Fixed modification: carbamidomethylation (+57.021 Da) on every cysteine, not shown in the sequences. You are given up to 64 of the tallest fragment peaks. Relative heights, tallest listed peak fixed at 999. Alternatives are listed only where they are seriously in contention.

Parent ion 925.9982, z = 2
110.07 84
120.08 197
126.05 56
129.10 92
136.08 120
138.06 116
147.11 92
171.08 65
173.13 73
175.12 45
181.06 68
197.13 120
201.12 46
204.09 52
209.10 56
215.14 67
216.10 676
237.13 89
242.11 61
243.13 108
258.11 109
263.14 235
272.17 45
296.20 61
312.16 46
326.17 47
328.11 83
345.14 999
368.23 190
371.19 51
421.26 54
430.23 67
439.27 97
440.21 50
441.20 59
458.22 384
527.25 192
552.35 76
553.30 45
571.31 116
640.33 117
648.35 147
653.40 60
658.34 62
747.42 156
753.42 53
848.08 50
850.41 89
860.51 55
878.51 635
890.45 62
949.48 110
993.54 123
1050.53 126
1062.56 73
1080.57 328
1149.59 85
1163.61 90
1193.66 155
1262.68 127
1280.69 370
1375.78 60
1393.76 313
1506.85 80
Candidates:
#1 SQEILSISDPQTLAHVL | 99%
Modifications: none; Formula: C81H135N21O28; Error: +1.8 ppm; Bond coverage: 12 of 16; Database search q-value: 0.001; Source protein: Retinol-binding protein 3 (RBP3, P12661); Residues: 58-74; Measured neutral mass: 1849.982 Da; Peptide ends: one end was not made by the enzyme
Peak assignments: y(3) = 368.23; y(4) = 439.27; y(5) = 552.35; y(6) = 653.40; y(8) = 878.51; y(9) = 993.54; y(10) = 1080.57; y(11) = 1193.66; y(12) = 1280.69; y(13) = 1393.76; y(14) = 1506.85; b(2) = 216.10; b(3) = 345.14; b(4) = 458.22; b(5) = 571.31; b(6) = 658.34; y(4)-H2O = 421.26; y(10)-H2O = 1062.56; y(12)-H2O = 1262.68; b(3)-NH3 = 328.11; b(4)-H2O = 440.21; b(4)-NH3 = 441.20; b(5)-H2O = 553.30; b(6)-H2O = 640.33; b(7)-H2O = 753.42; a(4) = 430.23; internal LS-CO = 173.13; internal TL-H2O = 197.13; internal LS = 201.12; internal AH = 209.10; internal TL = 215.14; internal HV = 237.13; internal EI = 243.13; internal QE = 258.11; internal QEI = 371.19; internal PQTLAH = 648.35; H immonium = 110.07

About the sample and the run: Derived from Bos taurus. Limited proteolysis coupled to mass spectrometry (LiP-MS) was used to map structural changes in the rod cyclic nucleotide-gated channel when it binds calmodulin, directly in native bovine rod outer segment membranes. Membrane suspensions were incubated with increasing amounts of calmodulin (0-3 ug) and briefly digested with proteinase K (LiP), or mock-treated with water as trypsin-only controls, in quadruplicates. The sample: material: rod outer segment membranes. Digestion enzyme: trypsin. The fragmentation method was HCD, and the measurements were made on Orbitrap Exploris 480.